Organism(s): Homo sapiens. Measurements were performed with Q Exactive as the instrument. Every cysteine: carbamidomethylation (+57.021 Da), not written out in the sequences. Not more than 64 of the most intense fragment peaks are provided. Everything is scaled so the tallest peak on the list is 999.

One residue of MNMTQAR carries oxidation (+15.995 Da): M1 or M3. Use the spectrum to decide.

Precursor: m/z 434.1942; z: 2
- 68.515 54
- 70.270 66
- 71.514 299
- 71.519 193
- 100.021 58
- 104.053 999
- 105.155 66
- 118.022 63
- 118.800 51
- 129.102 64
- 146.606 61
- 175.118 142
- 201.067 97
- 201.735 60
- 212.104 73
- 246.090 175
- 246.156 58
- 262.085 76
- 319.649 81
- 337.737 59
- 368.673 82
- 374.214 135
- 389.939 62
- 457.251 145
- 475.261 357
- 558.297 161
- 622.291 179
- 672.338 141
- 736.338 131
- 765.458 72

The modified site is M3, giving MNM(ox)TQAR. Fits M3, not M1: b2 at 246.090, y5 at 622.291 and y6 at 736.338.

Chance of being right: 99%
Interpreted peaks:
Imm-M: 104.053
y4: 475.261
y5: 622.291
b2: 246.090
y5-CH4SO: 558.297
y4-H2O: 457.251
y1: 175.118
y6-CH4SO: 672.338
y3: 374.214
y6: 736.338
y6 2+: 368.673
internal-NM(ox): 262.085
y2: 246.156